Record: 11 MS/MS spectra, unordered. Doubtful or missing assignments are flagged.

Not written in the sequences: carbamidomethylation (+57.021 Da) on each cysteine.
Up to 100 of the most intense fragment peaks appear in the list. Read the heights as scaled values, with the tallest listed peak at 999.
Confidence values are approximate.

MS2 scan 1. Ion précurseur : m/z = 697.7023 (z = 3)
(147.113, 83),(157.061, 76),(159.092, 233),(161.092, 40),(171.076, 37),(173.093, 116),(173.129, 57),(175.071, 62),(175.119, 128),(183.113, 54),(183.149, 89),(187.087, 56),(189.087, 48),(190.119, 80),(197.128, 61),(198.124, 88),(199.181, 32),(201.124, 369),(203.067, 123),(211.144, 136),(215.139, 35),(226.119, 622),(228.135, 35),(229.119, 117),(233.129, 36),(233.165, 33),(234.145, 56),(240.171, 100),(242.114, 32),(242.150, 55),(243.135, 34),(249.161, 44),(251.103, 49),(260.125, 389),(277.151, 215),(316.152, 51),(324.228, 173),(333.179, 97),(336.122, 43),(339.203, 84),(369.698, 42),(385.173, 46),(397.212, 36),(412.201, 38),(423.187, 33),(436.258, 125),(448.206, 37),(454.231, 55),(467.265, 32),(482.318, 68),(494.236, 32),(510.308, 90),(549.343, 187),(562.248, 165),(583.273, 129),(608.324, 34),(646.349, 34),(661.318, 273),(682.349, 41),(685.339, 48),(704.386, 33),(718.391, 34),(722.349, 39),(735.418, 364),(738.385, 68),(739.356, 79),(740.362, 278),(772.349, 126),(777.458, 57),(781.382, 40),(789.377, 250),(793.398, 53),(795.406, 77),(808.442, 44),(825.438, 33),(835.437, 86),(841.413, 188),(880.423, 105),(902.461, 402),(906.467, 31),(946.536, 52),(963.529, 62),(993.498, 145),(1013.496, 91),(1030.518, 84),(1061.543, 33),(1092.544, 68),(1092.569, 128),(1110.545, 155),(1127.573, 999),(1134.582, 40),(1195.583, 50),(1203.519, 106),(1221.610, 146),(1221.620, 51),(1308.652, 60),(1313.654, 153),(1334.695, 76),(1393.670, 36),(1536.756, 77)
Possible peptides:
1. DLPQPLLWPQLQVNDGEK picked at isotope +1 (firm, 99%)
Peaks accounted for:
y1 147.11
imm W 159.09
a2 201.12
b2 229.12
y3-NH3 316.15
internal-PLL 324.23
y3 333.18
internal-LPQ 339.20
internal-WPQ 412.20
internal-LPQP 436.26
y4 448.21
b4 454.23
internal-PQLQ 467.27
internal-PLLW 510.31
internal-PQPLL 549.34
y5 562.25
y6 661.32
internal-PQPLLW 735.42
y7-NH3 772.35
b7 777.46
y7 789.38
y8 902.46
b8 963.53
y9-NH3 1013.50
y9 1030.52
y10-NH3 1110.55
y10 1127.57
y11 1313.65

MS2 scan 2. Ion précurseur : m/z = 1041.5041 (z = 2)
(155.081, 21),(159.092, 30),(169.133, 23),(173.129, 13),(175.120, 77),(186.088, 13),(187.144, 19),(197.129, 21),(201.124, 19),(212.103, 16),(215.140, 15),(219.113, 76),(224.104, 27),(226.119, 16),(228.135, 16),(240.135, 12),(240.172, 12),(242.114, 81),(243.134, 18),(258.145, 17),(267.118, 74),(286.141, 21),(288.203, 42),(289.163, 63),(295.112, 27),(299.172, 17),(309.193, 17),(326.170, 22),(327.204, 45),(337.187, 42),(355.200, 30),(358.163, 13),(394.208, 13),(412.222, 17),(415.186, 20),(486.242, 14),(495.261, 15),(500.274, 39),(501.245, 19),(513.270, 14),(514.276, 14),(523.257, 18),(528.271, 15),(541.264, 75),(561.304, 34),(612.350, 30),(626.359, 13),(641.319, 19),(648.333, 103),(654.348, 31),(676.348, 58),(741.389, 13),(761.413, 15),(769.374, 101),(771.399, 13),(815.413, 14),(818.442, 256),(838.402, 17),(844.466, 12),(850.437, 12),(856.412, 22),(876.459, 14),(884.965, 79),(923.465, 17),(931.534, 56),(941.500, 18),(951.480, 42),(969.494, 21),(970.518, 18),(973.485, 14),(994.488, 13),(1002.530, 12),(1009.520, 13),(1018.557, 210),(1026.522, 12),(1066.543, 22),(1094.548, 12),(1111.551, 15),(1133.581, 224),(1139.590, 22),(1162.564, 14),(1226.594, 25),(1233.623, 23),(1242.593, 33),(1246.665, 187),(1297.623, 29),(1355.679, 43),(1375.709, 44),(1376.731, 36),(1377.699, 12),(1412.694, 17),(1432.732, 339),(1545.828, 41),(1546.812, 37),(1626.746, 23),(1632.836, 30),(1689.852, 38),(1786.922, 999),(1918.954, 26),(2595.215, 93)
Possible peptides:
1. YMPGSLGELDSIGLSGSEIR picked at isotope +1 (good, 90%)
Peaks accounted for:
internal-PG 155.08
internal-SL-CO 173.13
y1 175.12
internal-SL 201.12
internal-EL-CO 215.14
internal-PGS-H2O 224.10
internal-GSL-H2O 240.14
internal-PGS 242.11
internal-EL 243.13
internal-GSL 258.15
a2 267.12
y2 288.20
b2 295.11
internal-PGSL 355.20
internal-ELD 358.16
internal-PGSLG 412.22
internal-GELD 415.19
internal-PGSLGE 541.26
y5 561.30
y6 648.33
y7 761.41
y8 818.44
y18-H2O++ 884.97
y9 931.53
y10 1018.56
y11 1133.58
y12 1246.67
y13 1375.71
y14 1432.73
y15 1545.83
y16 1632.84
y17 1689.85
y18 1786.92

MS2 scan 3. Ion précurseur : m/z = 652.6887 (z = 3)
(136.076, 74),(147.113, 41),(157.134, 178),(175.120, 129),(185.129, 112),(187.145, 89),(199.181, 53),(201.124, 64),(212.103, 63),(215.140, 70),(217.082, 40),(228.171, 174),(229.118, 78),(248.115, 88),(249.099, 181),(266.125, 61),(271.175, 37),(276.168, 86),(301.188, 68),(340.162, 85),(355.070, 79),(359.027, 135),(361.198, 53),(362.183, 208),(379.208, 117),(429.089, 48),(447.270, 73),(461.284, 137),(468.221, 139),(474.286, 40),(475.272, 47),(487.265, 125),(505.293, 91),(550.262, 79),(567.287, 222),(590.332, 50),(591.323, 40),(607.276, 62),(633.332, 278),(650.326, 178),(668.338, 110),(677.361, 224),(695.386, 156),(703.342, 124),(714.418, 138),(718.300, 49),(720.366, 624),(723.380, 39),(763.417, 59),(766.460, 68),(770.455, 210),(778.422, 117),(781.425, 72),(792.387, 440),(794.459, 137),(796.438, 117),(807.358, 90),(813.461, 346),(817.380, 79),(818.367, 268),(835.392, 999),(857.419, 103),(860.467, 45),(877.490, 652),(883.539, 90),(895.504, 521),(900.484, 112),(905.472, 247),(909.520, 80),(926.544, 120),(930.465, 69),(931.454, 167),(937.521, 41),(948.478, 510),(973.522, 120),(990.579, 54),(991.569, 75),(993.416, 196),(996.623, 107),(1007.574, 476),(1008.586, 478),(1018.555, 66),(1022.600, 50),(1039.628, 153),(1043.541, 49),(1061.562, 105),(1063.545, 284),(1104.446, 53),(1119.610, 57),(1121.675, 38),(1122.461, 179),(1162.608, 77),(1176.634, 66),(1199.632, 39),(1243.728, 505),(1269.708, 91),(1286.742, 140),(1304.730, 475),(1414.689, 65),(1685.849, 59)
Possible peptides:
1. VKPNQQVTIIDSEGK[Carbamyl]TR (good, 90%)
Peaks accounted for:
y1 175.12
internal-TI-CO 187.15
internal-VT 201.12
internal-PN 212.10
internal-TI 215.14
internal-SE 217.08
b2 228.17
internal-ID 229.12
y2 276.17
internal-PNQ 340.16
y3 447.27
internal-PNQQ 468.22
y4-NH3 487.27
internal-PNQQV 567.29
y5 633.33
internal-PNQQVT 668.34
b6 695.39
y6-NH3 703.34
y6 720.37
a7 766.46
b7 794.46
y7-H2O 817.38
y7-NH3 818.37
y7 835.39
b8-H2O 877.49
b8 895.50
y8-H2O 930.47
y8-NH3 931.45
y8 948.48
b9-H2O 990.58
b9-NH3 991.57
b9 1008.59
y9 1061.56
b10 1121.68
y10 1162.61

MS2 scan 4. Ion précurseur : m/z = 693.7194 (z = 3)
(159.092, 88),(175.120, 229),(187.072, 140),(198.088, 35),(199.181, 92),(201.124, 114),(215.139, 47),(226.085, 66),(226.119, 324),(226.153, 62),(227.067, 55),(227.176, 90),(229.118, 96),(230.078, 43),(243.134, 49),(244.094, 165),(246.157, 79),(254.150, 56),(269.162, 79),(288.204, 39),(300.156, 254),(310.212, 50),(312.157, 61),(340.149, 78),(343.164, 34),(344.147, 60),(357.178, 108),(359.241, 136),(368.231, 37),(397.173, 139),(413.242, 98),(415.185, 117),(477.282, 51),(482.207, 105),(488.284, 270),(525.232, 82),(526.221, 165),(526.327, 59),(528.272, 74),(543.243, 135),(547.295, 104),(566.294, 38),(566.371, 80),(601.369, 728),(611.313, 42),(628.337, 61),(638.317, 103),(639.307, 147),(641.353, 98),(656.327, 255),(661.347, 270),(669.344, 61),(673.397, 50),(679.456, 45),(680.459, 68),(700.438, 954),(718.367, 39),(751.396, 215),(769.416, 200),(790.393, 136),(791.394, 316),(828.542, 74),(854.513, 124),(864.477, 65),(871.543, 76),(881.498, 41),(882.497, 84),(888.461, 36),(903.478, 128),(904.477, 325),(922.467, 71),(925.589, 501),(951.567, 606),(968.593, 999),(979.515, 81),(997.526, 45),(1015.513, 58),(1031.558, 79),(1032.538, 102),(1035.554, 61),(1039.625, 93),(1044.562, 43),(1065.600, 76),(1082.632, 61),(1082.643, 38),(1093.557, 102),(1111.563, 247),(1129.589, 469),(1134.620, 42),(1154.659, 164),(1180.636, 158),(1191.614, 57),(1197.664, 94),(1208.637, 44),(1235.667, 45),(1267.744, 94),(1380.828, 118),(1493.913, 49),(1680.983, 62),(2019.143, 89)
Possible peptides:
1. QDIGEILIDNPK[Carbamyl]VLELAR (good, 90%)
Peaks accounted for:
y1 175.12
internal-GE 187.07
internal-IL-CO 199.18
internal-DI-CO 201.12
internal-EI-CO 215.14
b2-H2O 226.09
b2-NH3 227.07
internal-IL 227.18
internal-DI 229.12
internal-DN 230.08
internal-EI 243.13
b2 244.09
y2 246.16
internal-PK[Carbamyl] 269.16
internal-IGE 300.16
b3-NH3 340.15
internal-IDN 343.16
b3 357.18
y3 359.24
internal-PK[Carbamyl]V 368.23
b4-NH3 397.17
internal-IGEI 413.24
internal-DIGE 415.19
y4 488.28
b5-H2O 525.23
b5-NH3 526.22
b5 543.24
y5 601.37
a6 628.34
b6-H2O 638.32
b6-NH3 639.31
b6 656.33
y6 700.44
b7-H2O 751.40
b7 769.42
y7-NH3 854.51
y7 871.54
b8 882.50
y8-NH3 951.57
y8 968.59
b9-H2O 979.52
b9 997.53
y9-NH3 1065.60
y9 1082.63
b10-H2O 1093.56
b10 1111.56
y10-NH3 1180.64
y10 1197.66

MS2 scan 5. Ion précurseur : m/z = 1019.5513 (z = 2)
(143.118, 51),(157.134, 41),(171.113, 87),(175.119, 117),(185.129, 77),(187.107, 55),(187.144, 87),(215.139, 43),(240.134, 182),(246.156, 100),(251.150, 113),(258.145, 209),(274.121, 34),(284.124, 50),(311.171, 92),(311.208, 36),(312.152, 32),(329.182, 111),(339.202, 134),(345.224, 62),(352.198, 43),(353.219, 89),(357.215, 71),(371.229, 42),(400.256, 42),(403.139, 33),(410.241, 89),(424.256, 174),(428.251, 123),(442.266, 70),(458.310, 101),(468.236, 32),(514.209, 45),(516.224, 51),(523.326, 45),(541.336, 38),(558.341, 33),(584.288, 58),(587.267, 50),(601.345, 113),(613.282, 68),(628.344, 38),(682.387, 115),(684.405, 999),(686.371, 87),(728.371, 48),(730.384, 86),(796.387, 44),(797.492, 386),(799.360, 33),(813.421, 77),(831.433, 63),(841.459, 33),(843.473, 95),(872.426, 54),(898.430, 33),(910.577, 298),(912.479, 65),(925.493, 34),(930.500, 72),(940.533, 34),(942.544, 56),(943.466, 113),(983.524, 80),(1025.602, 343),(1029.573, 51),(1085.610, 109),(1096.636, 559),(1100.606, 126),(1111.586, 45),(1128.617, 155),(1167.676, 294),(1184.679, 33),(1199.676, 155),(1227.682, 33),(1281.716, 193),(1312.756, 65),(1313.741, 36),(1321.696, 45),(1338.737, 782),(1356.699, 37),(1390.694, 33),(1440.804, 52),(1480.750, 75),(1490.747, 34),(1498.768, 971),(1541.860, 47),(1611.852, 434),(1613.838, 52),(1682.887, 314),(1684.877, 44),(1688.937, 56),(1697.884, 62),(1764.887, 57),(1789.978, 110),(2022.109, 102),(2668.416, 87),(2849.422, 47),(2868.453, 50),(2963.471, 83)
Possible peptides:
1. ALLPDATEVWVIEPK[Carbamyl]TGR (fair, 80%)
Peaks accounted for:
a2 157.13
y1 175.12
b2 185.13
y5 601.35
b7 682.39
y6 730.38
y14-H2O++ 813.42
y7 843.47
y8-NH3 925.49
y8 942.54
y9-NH3 1111.59
y9 1128.62
y10 1227.68
y11-H2O 1338.74

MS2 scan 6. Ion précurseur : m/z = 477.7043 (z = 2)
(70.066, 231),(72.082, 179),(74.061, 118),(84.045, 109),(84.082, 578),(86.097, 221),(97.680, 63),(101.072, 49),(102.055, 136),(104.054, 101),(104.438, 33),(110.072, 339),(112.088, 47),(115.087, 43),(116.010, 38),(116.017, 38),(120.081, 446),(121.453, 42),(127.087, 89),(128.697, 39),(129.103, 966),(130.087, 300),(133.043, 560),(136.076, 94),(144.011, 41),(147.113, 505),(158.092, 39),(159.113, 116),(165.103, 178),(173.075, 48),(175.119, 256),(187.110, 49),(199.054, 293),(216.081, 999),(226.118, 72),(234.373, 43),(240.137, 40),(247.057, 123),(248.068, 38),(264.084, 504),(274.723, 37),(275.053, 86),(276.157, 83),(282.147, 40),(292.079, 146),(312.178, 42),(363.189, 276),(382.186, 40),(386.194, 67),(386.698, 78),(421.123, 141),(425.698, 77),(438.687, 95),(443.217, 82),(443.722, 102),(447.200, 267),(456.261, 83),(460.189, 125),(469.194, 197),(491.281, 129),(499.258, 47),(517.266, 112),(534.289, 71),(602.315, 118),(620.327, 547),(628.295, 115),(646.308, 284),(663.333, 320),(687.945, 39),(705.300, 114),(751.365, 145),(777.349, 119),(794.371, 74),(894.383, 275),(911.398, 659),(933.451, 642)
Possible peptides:
1. CMEK[Carbamyl]SEK (good, 90%)
Peaks accounted for:
imm E-H2O 84.05
imm K-NH3 84.08
imm E 102.06
imm M 104.05
y1-H2O 129.10
y1-NH3 130.09
a1 133.04
y1 147.11
a2 264.08
y2 276.16
b2 292.08
y3 363.19
b3 421.12
precursor-NH3++ 469.19
y4-NH3 517.27
y4 534.29
y5-NH3 646.31
y5 663.33
y6-NH3 777.35
y6 794.37

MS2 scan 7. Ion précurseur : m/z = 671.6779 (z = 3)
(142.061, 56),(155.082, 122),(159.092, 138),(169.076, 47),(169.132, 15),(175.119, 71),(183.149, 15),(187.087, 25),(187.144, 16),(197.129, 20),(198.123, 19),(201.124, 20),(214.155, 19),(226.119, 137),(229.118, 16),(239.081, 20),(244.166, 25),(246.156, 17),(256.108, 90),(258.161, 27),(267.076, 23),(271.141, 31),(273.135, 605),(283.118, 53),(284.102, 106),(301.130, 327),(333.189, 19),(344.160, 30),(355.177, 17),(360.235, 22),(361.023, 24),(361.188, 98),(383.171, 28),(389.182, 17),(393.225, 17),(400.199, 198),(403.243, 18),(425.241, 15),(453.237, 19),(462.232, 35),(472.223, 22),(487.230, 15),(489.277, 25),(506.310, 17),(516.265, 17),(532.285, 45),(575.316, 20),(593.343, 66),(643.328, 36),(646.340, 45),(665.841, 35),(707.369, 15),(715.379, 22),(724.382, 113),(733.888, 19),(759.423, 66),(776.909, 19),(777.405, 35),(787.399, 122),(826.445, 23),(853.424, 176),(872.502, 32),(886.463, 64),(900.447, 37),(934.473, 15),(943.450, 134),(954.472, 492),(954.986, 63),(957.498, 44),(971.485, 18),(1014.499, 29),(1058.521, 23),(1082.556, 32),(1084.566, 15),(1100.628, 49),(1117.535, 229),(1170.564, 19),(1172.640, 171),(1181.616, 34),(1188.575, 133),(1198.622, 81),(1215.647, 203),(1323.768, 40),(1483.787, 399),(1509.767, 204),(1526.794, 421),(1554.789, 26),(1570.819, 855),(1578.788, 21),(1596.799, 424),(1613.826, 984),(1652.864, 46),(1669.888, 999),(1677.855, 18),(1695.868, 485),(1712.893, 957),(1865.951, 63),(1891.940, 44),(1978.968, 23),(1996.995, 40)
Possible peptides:
1. NWVSPVDAIVERDEK[Carbamyl]GR (tentative, 50%)
Peaks accounted for:
imm W 159.09
internal-PV-CO 169.13
y1 175.12
internal-PV 197.13
internal-VE-CO 201.12
internal-VE 229.12
a2 273.14
b2-H2O 283.12
b2-NH3 284.10
b2 301.13
b3-NH3 383.17
b3 400.20
y3 403.24
b4 487.23
y8++ 516.27
y4 532.29
y11++ 665.84
y12++ 715.38
y8-NH3 1014.50
y10-NH3 1198.62
y10 1215.65
y13-NH3 1509.77
y13 1526.79
y14-NH3 1596.80
y14 1613.83
y15-NH3 1695.87
y15 1712.89

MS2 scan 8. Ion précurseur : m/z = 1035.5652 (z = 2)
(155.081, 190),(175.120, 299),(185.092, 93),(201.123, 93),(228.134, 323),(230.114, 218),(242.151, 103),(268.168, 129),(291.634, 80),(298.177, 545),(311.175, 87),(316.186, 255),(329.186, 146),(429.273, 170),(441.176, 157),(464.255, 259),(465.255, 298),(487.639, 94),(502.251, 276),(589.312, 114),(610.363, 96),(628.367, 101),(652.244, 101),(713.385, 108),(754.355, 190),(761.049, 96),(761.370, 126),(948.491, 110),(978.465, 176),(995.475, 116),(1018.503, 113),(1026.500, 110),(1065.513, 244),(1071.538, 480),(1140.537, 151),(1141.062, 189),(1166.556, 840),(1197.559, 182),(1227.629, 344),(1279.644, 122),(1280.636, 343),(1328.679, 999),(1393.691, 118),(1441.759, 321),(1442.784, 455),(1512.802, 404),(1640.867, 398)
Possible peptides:
1. TTLLQAITGVNADRLPEEK picked at isotope +1 (good, 90%)
Peaks accounted for:
b2-H2O 185.09
internal-LQ 242.15
b3-H2O 298.18
b3 316.19
b4 429.27
y4 502.25
b6-H2O 610.36
b6 628.37
y9 1071.54
y11 1227.63
y12 1328.68
y13 1441.76
y14 1512.80
y15 1640.87

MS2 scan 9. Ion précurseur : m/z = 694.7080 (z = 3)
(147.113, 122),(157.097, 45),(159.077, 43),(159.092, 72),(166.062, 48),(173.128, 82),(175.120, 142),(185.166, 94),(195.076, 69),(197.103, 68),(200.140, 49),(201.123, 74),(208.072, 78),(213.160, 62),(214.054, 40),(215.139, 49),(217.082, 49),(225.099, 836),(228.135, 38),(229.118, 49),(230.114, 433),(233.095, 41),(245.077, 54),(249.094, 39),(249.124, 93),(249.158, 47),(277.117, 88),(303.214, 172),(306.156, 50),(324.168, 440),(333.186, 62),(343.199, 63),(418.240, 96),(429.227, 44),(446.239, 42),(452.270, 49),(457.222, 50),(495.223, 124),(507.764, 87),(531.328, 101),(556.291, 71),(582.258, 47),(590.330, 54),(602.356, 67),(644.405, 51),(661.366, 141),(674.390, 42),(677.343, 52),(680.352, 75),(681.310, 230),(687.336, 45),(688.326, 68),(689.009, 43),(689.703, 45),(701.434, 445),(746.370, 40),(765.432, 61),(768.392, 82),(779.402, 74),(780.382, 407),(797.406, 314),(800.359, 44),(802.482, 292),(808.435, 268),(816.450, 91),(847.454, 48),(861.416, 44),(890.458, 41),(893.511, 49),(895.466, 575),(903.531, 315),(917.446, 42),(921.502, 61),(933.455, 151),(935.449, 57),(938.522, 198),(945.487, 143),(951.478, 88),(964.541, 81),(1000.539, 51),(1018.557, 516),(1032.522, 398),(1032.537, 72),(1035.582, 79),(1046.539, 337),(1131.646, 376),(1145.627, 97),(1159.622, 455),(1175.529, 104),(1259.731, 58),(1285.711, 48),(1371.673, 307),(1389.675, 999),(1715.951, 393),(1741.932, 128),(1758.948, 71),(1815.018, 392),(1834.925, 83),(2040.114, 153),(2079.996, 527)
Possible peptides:
1. SHVWGNVK[Carbamyl]LDTTGLIDRK (good, 90%)
Peaks accounted for:
y1 147.11
imm W 159.09
a2 197.10
b2 225.10
y2 303.21
b3-H2O 306.16
b3 324.17
y3 418.24
y8++ 452.27
internal-VWGN 457.22
y4 531.33
y5 644.41
b6 681.31
y6 701.43
b7 780.38
y7 802.48
b16++ 890.46
y8 903.53
b8 951.48
y9-H2O 1000.54
y9 1018.56
y10 1131.65
y11-NH3 1285.71
y15-NH3 1741.93
y15 1758.95

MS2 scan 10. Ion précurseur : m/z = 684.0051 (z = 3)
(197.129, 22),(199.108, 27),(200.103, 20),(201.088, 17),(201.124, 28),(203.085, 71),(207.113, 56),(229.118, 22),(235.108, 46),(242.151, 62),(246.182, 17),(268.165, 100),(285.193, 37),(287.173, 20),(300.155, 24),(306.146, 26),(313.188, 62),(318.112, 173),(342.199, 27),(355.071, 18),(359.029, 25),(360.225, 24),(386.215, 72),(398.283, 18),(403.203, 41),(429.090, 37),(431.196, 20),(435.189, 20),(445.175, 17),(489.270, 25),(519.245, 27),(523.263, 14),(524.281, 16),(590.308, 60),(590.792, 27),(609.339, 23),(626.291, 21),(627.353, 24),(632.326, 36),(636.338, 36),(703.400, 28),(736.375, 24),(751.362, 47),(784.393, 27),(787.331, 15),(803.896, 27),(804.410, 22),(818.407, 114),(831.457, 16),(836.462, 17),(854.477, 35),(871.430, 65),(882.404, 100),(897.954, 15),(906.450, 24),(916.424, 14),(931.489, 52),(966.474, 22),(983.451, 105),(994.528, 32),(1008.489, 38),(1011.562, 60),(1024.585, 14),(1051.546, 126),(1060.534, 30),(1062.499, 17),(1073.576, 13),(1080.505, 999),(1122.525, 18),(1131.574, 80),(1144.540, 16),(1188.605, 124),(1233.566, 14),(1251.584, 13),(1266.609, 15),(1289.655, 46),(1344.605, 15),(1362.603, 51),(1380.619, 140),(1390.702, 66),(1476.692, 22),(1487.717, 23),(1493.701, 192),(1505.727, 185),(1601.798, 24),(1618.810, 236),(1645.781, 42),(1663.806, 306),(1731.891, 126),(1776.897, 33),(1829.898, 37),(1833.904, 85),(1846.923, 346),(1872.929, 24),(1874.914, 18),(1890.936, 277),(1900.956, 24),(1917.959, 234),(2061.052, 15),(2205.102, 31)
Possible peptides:
1. MADLLDTTHGYQLTENVK picked at isotope +1 (firm, 99%)
Peaks accounted for:
b2 203.09
y2 246.18
internal-ADL 300.16
b3 318.11
y3 360.23
a4 403.20
b4 431.20
y4 489.27
b10-H2O++ 519.25
y6 703.40
y7 831.46
y8 994.53
y9 1051.55
y10 1188.61
y11 1289.66
y12 1390.70
y13-H2O 1487.72
y13 1505.73
y14-NH3 1601.80
y14 1618.81
y15 1731.89
y16-NH3 1829.90
y16 1846.92
y17 1917.96

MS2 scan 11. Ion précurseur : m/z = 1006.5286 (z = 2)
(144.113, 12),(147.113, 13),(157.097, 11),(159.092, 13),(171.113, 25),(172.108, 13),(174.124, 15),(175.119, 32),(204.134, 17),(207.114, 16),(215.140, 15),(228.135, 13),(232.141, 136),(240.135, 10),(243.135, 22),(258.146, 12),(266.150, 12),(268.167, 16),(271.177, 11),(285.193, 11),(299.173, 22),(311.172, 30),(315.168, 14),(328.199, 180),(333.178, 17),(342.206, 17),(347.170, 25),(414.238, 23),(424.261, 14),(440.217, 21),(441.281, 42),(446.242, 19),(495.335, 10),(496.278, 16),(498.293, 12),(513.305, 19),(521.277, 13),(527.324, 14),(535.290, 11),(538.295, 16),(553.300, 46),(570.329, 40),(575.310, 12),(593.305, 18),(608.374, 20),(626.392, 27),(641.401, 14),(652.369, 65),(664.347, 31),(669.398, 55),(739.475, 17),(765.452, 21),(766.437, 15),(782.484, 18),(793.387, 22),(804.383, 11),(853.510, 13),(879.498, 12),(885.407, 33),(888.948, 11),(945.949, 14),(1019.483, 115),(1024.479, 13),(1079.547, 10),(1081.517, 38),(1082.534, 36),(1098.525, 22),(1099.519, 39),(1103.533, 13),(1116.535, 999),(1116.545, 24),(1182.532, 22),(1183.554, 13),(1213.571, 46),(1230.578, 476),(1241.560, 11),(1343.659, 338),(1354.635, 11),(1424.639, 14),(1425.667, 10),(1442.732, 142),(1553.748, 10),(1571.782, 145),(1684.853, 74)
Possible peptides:
1. GVK[Carbamyl]LEVINPPEEAFVDGR (good, 90%)
Peaks accounted for:
b2 157.10
y1 175.12
internal-LE-CO 215.14
internal-IN 228.14
y2 232.14
internal-LE 243.14
internal-VK[Carbamyl] 271.18
internal-K[Carbamyl]L 285.19
b3-NH3 311.17
b3 328.20
internal-LEV 342.21
y3 347.17
internal-K[Carbamyl]LE 414.24
b4-NH3 424.26
b4 441.28
y4 446.24
internal-VK[Carbamyl]LE 513.31
b5-NH3 553.30
b5 570.33
y5 593.31
a6 641.40
b6-NH3 652.37
y6 664.35
b6 669.40
b7-NH3 765.45
b7 782.48
y7 793.39
b8-NH3 879.50
y9 1019.48
y10-H2O 1098.53
y10-NH3 1099.52
y10 1116.54
y11-NH3 1213.57
y11 1230.58
y12 1343.66
y13 1442.73
y14-H2O 1553.75
y14 1571.78
y15 1684.85

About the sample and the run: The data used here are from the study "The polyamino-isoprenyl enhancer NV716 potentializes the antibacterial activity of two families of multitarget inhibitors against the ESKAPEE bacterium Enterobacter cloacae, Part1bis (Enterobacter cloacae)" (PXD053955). Organism of origin: Enterobacter cloacae. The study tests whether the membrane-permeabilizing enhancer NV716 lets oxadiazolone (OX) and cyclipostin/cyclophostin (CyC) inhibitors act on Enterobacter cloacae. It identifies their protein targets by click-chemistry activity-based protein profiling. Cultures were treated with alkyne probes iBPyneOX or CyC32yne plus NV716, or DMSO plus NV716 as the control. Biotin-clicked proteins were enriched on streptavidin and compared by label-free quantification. Cells treated overnight with probe plus NV716 were bead-lysed, clicked to desthiobiotin-PEG3-azide and enriched on streptavidin. Proteins ran briefly into a NuPAGE gel and were trypsin digested. LC-MS/MS ran on a Q Exactive Plus with HCD, label-free quantification. Proteins were subjected to digestion with trypsin. The peptides were measured on Q Exactive Plus. Fragments with a clear isotope pattern were recalculated as singly charged ions.